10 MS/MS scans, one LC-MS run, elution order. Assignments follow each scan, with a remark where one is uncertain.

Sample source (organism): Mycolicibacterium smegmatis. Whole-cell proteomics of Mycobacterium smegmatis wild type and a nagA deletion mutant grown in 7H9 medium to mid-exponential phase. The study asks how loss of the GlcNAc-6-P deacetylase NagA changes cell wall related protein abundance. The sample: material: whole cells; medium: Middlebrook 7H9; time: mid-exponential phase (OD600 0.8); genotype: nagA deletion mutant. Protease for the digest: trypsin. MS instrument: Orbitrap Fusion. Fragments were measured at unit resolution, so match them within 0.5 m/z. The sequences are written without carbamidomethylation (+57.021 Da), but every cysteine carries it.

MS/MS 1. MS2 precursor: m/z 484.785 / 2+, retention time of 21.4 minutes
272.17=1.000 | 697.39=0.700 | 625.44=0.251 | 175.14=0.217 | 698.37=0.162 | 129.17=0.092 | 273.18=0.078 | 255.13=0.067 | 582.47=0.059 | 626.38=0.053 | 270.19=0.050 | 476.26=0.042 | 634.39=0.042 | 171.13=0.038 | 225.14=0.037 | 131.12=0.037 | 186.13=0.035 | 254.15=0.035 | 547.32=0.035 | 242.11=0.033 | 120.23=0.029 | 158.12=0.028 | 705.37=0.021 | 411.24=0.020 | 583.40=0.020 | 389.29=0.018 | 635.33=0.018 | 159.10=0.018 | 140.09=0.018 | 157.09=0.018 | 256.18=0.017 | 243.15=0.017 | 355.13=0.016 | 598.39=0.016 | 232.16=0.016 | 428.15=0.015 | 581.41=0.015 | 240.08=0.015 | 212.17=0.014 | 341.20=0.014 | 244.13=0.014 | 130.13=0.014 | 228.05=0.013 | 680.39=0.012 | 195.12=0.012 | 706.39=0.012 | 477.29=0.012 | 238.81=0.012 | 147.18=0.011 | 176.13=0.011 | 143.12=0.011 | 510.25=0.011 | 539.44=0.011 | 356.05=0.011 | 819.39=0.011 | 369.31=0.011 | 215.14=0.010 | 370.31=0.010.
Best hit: VGDRLVPGR [0.65]; alternatively VAVVGRDPR [0.15]
Another sequence also explains some of the peaks.
Peak labels, taking the likeliest candidate:
* 272.17 = b3
* 697.39 = y6
* 175.14 = y1
* 698.37 = y6 iso1
* 129.17 = a2
* 255.13 = b3-NH3
* 254.15 = b3-H2O
* 158.12 = y1-NH3

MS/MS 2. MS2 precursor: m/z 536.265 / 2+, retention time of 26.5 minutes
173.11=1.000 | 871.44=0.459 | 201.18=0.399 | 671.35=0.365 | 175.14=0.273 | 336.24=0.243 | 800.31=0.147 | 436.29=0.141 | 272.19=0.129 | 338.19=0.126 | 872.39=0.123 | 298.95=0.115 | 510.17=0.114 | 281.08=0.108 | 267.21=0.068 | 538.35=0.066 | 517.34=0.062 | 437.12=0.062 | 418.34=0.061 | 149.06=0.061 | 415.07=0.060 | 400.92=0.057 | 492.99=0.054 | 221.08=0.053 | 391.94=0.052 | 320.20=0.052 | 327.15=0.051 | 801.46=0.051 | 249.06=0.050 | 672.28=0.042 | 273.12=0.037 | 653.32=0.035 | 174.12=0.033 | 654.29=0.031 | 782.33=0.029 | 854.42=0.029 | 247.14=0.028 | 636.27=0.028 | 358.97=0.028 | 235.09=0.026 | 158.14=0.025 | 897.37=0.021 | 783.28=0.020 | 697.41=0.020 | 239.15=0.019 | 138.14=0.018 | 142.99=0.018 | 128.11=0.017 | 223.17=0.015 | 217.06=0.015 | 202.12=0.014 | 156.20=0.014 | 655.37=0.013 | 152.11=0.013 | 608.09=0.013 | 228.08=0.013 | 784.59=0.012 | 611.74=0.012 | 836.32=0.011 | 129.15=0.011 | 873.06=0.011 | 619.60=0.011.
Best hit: SIAEHPFDR [0.99]
PTMs: none
Protein: Adenosine deaminase (add, A0QT14)
Position in protein: 283-291
Protein's organism: Mycolicibacterium smegmatis
Order not fixed by the main ion series: S1-I2, P6-D8
Peak labels:
* 173.11 = a2
* 871.44 = y7
* 201.18 = b2
* 671.35 = y5
* 175.14 = y1
* 336.24 = y5++
* 800.31 = y6
* 436.29 = y7++
* 272.19 = b3
* 872.39 = y7 iso1
* 538.35 = b5
* 517.34 = y4-NH3
* 801.46 = y6 iso1
* 672.28 = y5 iso1
* 653.32 = y5-H2O
* 854.42 = y7-NH3
* 158.14 = y1-NH3
* 897.37 = b8

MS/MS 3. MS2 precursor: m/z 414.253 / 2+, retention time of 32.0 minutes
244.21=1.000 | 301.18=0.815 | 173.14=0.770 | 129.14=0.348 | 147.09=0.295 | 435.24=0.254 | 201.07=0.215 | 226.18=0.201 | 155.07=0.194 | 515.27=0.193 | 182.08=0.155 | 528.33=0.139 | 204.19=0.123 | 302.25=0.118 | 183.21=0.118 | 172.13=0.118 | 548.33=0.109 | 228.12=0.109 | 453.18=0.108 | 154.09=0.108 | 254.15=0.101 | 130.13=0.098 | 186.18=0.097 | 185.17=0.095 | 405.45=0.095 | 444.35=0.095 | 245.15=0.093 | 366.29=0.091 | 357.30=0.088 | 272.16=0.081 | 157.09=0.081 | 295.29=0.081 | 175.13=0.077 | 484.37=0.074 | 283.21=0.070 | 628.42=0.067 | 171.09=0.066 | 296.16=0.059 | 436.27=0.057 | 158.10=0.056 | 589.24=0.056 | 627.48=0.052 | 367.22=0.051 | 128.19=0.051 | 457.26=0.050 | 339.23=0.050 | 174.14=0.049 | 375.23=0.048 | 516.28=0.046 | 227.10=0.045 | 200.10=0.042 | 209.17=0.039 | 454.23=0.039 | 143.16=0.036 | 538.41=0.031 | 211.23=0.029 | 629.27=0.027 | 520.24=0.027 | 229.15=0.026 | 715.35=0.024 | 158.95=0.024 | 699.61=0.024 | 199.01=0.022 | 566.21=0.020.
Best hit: QALASLPK [0.99]
PTMs: none
Protein: Phenylalanine--tRNA ligase alpha subunit (pheS, I7FN65)
Position in protein: 61-68
Protein's organism: Mycolicibacterium smegmatis
Order not fixed by the main ion series: Q1-A2
Peak labels:
* 244.21 = y2
* 129.14 = y1-H2O
* 147.09 = y1
* 226.18 = y2-H2O
* 515.27 = y5
* 182.08 = b2-H2O
* 172.13 = a2
* 453.18 = b5-H2O
* 405.45 = prec-H2O++
* 444.35 = y4
* 366.29 = b4-H2O
* 357.30 = y3
* 295.29 = b3-H2O
* 628.42 = y6
* 339.23 = y3-H2O
* 516.28 = y5 iso1
* 200.10 = b2
* 629.27 = y6 iso1
* 566.21 = b6-H2O

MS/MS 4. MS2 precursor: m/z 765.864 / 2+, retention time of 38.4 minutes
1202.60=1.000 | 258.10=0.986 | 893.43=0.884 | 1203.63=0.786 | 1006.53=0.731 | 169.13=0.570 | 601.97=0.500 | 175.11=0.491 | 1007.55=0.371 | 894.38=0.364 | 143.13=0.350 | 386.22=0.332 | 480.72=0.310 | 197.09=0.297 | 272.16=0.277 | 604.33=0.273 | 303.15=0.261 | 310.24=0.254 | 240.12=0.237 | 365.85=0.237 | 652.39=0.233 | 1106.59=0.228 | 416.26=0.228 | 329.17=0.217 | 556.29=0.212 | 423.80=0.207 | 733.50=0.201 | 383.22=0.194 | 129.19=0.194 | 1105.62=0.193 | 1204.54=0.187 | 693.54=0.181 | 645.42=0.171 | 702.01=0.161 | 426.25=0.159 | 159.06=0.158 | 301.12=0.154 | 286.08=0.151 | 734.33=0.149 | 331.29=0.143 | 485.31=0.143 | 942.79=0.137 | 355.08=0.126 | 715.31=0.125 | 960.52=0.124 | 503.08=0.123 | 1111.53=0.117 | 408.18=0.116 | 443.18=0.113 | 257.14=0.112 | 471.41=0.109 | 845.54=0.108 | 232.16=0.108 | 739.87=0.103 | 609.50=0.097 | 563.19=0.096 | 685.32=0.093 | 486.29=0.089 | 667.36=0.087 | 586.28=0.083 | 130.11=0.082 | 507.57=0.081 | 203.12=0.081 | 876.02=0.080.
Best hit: AADAPVICETAEAGR [0.99]
PTMs: only the fixed ones
Protein: Endonuclease IV (MSMEG_1383, A0QS81)
Position in protein: 224-238
Protein's organism: Mycolicibacterium smegmatis
Order not fixed by the main ion series: T10-E12
Peak labels:
* 1202.60 = y11
* 258.10 = b3
* 893.43 = y8
* 1203.63 = y11 iso1
* 1006.53 = y9
* 601.97 = y11++
* 175.11 = y1
* 1007.55 = y9 iso1
* 894.38 = y8 iso1
* 143.13 = b2
* 604.33 = y6
* 303.15 = y3
* 240.12 = b3-H2O
* 329.17 = b4
* 733.50 = y7
* 1105.62 = y10
* 426.25 = b5
* 301.12 = a4
* 485.31 = y5-H2O
* 715.31 = y7-H2O
* 408.18 = b5-H2O
* 232.16 = y2
* 586.28 = y6-H2O

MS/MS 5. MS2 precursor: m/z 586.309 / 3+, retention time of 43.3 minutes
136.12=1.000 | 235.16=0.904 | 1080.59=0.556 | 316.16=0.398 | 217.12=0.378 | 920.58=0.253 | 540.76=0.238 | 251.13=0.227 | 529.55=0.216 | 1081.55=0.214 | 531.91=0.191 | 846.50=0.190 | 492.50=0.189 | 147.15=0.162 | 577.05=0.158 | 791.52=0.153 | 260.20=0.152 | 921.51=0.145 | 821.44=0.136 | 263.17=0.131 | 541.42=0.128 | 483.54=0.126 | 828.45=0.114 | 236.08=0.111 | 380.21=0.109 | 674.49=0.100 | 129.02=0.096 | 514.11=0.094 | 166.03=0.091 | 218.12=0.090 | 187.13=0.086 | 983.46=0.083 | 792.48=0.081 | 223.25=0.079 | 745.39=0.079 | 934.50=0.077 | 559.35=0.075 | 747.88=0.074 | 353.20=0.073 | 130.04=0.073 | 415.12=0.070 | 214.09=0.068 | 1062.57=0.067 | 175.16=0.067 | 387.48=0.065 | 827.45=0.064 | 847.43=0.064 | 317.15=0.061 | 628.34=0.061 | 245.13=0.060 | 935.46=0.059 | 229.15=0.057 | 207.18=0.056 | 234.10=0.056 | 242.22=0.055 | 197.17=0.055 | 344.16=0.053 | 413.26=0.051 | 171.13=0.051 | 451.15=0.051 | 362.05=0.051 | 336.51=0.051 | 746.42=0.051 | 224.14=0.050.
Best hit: VYSEVVPHTAGVEEIK [0.99]
PTMs: none
Protein: GMP synthase [glutamine-hydrolyzing] (guaA, A0QSV0)
Position in protein: 31-46
Protein's organism: Mycolicibacterium smegmatis
Order not fixed by the main ion series: V1-Y2, S3-V6, G11-E14
Peak labels:
* 136.12 = imm Y
* 235.16 = a2
* 1080.59 = y10
* 540.76 = y10++
* 1081.55 = y10 iso1
* 531.91 = y10-H2O++
* 846.50 = y8
* 492.50 = y9++
* 147.15 = y1
* 260.20 = y2
* 263.17 = b2
* 828.45 = y8-H2O
* 674.49 = y6
* 983.46 = y9
* 745.39 = y7
* 747.88 = y14++
* 1062.57 = y10-H2O
* 847.43 = y8 iso1
* 245.13 = b2-H2O
* 242.22 = y2-H2O

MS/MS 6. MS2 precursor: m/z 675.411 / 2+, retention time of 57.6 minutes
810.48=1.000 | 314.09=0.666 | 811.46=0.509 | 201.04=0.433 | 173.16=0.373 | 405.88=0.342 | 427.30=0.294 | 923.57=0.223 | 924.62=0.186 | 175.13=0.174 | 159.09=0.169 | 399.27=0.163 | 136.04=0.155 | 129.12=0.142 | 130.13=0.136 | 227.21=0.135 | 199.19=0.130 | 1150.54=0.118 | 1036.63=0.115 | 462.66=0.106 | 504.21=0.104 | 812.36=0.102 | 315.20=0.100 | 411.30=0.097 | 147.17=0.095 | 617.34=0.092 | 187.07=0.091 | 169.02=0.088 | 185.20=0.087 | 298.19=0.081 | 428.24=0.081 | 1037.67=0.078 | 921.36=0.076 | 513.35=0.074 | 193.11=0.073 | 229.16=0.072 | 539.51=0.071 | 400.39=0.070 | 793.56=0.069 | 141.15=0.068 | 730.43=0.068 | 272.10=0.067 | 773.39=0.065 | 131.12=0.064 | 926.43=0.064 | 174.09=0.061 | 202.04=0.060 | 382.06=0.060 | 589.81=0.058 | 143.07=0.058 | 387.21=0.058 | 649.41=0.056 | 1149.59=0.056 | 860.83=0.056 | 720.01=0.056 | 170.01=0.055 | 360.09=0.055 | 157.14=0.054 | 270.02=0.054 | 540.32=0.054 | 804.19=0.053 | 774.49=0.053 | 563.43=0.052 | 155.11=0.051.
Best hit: AELIIPAELKPR [0.99]
PTMs: none
Protein: Phosphoserine aminotransferase (serC, A0R429)
Position in protein: 2-13
Protein's organism: Mycolicibacterium smegmatis
Order not fixed by the main ion series: A1-E2, P6-E8, L9-K10
Peak labels:
* 810.48 = y7
* 314.09 = b3
* 811.46 = y7 iso1
* 201.04 = b2
* 173.16 = a2
* 405.88 = y7++
* 427.30 = b4
* 923.57 = y8
* 175.13 = y1
* 399.27 = a4
* 1036.63 = y9
* 428.24 = b4 iso1
* 1037.67 = y9 iso1
* 513.35 = y4
* 272.10 = y2
* 1149.59 = y10
* 157.14 = y1-H2O

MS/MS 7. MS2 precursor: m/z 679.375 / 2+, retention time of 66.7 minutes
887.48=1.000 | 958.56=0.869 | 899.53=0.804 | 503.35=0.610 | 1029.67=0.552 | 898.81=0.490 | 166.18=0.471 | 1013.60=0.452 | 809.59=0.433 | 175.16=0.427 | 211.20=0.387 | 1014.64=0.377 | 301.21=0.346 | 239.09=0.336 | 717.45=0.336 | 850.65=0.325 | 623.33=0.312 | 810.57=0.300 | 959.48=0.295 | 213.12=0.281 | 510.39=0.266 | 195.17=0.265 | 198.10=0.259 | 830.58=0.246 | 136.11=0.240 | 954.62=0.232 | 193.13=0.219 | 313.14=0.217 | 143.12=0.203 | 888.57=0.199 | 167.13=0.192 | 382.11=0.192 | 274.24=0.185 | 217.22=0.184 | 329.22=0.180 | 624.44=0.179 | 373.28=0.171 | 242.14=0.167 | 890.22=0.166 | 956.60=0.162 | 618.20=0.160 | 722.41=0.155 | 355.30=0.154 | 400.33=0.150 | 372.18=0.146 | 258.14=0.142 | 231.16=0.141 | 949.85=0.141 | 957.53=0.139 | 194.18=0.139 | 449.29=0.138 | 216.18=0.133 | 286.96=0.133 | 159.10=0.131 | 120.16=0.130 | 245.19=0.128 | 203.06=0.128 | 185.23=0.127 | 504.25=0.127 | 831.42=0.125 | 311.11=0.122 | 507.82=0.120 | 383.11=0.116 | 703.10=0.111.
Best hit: ASGLAAGIVDAGLSR [0.99]
PTMs: none
Order not fixed by the main ion series: A1-S2, V9-D10, A11-S14
Peak labels:
* 887.48 = y9
* 958.56 = y10
* 503.35 = y5
* 1029.67 = y11
* 175.16 = y1
* 301.21 = a4
* 717.45 = y7
* 959.48 = y10 iso1
* 510.39 = b7-H2O
* 198.10 = b3-H2O
* 830.58 = y8
* 888.57 = y9 iso1
* 329.22 = b4
* 722.41 = b9-H2O
* 400.33 = b5
* 372.18 = a5
* 216.18 = b3
* 159.10 = b2
* 245.19 = y2-NH3
* 504.25 = y5 iso1
* 831.42 = y8 iso1

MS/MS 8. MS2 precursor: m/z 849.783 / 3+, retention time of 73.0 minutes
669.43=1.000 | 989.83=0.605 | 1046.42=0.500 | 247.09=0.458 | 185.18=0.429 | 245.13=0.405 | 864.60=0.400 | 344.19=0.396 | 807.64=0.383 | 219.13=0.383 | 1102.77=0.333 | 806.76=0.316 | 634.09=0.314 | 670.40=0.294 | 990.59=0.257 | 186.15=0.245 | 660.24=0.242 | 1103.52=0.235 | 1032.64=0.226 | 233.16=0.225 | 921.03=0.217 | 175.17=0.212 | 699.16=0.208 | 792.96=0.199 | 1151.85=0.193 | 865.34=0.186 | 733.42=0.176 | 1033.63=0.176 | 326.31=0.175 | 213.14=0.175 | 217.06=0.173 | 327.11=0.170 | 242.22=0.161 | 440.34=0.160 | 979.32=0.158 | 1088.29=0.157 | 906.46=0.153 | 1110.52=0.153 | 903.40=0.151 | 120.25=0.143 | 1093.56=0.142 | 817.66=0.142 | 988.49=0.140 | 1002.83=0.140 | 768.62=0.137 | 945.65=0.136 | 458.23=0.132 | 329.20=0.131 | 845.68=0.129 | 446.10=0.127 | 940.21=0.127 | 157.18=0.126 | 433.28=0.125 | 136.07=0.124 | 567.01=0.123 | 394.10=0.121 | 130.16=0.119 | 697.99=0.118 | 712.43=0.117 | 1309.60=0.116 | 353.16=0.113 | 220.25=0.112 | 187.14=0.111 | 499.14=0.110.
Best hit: MLVLLHLDGSSDRPATGDPVLAGGR [0.99]
PTMs: none
Protein: Glycine cleavage T protein (Aminomethyl transferase) (MSMEI_5642, I7G8V2)
Position in protein: 267-291
Protein's organism: Mycolicibacterium smegmatis
Order not fixed by the main ion series: M1-L2, G9-D12, P14-D18, V20-G24
Peak labels:
* 669.43 = y7
* 989.83 = y20++
* 1046.42 = y21++
* 245.13 = b2
* 864.60 = y18++
* 344.19 = b3
* 1102.77 = y22++
* 806.76 = y17++
* 634.09 = y13++
* 670.40 = y7 iso1
* 660.24 = y20+++
* 921.03 = y19++
* 175.17 = y1
* 217.06 = a2
* 1110.52 = y12
* 1093.56 = y22-H2O++ or y12-NH3
* 988.49 = b19++
* 940.21 = b18++
* 157.18 = y1-H2O
* 697.99 = y21+++

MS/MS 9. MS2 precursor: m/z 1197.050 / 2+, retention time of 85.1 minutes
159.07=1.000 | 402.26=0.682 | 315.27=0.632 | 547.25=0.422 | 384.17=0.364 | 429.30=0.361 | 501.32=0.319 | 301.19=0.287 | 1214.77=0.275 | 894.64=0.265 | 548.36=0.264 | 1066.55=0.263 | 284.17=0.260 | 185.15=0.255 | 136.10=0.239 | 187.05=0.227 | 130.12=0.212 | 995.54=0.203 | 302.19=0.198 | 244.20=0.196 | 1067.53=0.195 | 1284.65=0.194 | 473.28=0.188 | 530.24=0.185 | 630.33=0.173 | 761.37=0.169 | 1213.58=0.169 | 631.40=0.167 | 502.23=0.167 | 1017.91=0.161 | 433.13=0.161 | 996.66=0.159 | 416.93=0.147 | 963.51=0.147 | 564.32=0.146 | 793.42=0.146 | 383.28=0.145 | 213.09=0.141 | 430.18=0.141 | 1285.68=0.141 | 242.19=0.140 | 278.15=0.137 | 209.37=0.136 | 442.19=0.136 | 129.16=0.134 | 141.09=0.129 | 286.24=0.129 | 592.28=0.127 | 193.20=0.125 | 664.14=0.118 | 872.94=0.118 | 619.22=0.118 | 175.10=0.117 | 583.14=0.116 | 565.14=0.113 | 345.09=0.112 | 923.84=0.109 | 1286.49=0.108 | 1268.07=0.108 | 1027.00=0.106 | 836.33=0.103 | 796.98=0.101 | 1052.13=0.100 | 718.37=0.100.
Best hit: AGWNYGETTEAFATTYEVSPAK [0.99]
PTMs: none
Protein: Pyruvate synthase (MSMEG_4646, A0R171)
Position in protein: 214-235
Protein's organism: Mycolicibacterium smegmatis
Order not fixed by the main ion series: A1-N4, E7-E10, P20-K22
Peak labels:
* 159.07 = imm W
* 402.26 = y4
* 315.27 = y3
* 429.30 = b4
* 501.32 = y5
* 1066.55 = y10
* 136.10 = imm Y
* 130.12 = y1-NH3
* 995.54 = y9
* 1067.53 = y10 iso1
* 1284.65 = y12
* 630.33 = y6
* 761.37 = b7-NH3
* 1213.58 = y11
* 996.66 = y9 iso1
* 963.51 = b9-NH3
* 564.32 = a5
* 793.42 = y7
* 430.18 = b4 iso1
* 1285.68 = y12 iso1
* 129.16 = b2 or y1-H2O
* 592.28 = b5
* 872.94 = y16++

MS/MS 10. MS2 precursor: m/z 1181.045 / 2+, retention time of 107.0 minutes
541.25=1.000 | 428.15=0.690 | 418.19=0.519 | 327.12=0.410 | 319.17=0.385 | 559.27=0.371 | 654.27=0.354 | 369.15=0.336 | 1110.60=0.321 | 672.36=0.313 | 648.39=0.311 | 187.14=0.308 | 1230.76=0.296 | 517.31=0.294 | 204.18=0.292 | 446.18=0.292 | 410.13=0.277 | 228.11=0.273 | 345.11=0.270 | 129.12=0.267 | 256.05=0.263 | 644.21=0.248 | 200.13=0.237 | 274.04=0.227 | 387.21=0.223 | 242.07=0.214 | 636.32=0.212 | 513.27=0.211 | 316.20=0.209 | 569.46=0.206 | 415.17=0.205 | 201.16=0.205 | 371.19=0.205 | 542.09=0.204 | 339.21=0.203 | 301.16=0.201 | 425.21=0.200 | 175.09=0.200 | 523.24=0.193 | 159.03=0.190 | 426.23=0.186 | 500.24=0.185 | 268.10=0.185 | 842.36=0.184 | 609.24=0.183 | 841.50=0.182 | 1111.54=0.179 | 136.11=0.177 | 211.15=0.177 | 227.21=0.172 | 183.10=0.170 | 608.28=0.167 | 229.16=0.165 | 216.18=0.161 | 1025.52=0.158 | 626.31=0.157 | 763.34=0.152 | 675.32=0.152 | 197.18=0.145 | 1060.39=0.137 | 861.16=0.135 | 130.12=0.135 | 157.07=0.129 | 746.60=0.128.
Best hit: INGTATILSDADYFDDMVVDGK at M+1 [0.90]
PTMs: none
Order not fixed by the main ion series: I1-N2, G3-Y13, F14-D15, G21-K22
Peak labels:
* 541.25 = b6-NH3
* 418.19 = y4
* 319.17 = y3
* 654.27 = b7-NH3
* 369.15 = b4-NH3
* 648.39 = y6
* 187.14 = y2-NH3
* 517.31 = y5
* 204.18 = y2
* 228.11 = b2
* 129.12 = y1-H2O
* 200.13 = a2
* 542.09 = b6-NH3 iso1
* 301.16 = y3-H2O
* 500.24 = y5-NH3
* 268.10 = b3-NH3
* 136.11 = imm Y
* 211.15 = b2-NH3
* 1025.52 = y9
* 763.34 = y7